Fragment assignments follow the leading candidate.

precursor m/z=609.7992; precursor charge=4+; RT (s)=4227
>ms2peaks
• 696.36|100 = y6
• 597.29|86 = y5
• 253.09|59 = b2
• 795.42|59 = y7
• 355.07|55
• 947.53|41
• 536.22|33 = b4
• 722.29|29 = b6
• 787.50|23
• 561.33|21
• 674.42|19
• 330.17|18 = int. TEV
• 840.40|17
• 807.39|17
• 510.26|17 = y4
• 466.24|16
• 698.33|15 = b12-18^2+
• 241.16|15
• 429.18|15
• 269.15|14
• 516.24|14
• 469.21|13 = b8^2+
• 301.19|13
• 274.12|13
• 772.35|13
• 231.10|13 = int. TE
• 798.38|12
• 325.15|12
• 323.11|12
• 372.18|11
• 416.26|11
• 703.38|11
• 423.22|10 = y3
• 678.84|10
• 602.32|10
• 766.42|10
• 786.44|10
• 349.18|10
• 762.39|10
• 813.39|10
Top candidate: HDPWADSKDFLTEVVVSSFEK (high)
Calculated mass: 2435.1645 Da; Mass error: +1.3 ppm; Matched intensity: 50%; Bond coverage: 9 of 20; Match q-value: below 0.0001; Order not shown by the fragments: H1-D2, P3-W4, A5-D6, S7-K8, D9-V14, F19-K21

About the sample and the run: The sample material stems from Arabidopsis thaliana. Conditions of this sample: extract: IgG bead affinity purification, in-gel tryptic digest. Protein digestion was performed with trypsin. MS/MS acquired on maXis.